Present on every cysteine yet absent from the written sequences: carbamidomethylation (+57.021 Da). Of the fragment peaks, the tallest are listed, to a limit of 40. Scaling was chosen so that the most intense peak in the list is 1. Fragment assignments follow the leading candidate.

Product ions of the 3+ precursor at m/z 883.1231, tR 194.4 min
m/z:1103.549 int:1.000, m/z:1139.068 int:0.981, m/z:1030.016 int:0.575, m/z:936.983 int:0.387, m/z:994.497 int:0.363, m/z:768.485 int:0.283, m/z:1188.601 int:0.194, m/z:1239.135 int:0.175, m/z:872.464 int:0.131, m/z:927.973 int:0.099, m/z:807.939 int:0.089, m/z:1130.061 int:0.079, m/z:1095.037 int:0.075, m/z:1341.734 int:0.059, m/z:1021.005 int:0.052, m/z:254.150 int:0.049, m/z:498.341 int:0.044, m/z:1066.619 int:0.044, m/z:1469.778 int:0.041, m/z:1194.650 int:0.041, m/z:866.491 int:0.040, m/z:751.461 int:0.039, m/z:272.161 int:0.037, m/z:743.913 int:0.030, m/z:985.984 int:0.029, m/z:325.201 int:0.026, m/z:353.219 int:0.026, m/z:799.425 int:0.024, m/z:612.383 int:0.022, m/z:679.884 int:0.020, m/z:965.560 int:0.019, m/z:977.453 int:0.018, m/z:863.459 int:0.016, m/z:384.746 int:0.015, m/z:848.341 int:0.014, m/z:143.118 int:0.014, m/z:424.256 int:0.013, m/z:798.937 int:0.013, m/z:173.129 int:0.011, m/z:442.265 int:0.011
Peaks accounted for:
ion	m/z
a2	143.118
b3-H2O	254.150
b3	272.161
b4-H2O	353.219
y6++	384.746
b5-H2O	424.256
b5	442.265
y4	498.341
y11++	679.884
y12++	743.913
y6-NH3	751.461
y6	768.485
y13-H2O++	798.937
y13-NH3++	799.425
y13++	807.939
y14-H2O++	863.459
y7-NH3	866.491
y14++	872.464
y15-H2O++	927.973
y15++	936.983
y8-NH3	965.560
y16-NH3++	985.984
y16++	994.497
y17-H2O++	1021.005
y17++	1030.016
y18-NH3++	1095.037
y18++	1103.549
y19-H2O++	1130.061
y19++	1139.068
y20++	1188.601
y21++	1239.135
y11-NH3	1341.734
y12-NH3	1469.778
Possible identities:
1. GITVAFADEEQQFQTVDNRPLLR - 99%
Error: +2.8 ppm | Share of listed intensity explained: 97% | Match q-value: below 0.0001 | Taxon: Toxoplasma gondii | Neutral mass: 2646.347 Da

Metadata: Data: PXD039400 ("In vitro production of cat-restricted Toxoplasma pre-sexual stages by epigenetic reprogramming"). The study's record names Homo sapiens and Toxoplasma gondii RH. Recorded for this sample: strain: RH AP2XII-1 mAID / AP2XI-2 mAID; material: infected human foreskin fibroblast cells; genotype: AP2XII-1 and AP2XI-2 conditional double knockdown (auxin-inducible degron); treatment: indole-3-acetic acid (AP2 depletion); time: 48 h; medium: DMEM with 10% fetal bovine serum. Digestion was done with trypsin. Analysis was carried out on Q Exactive HF.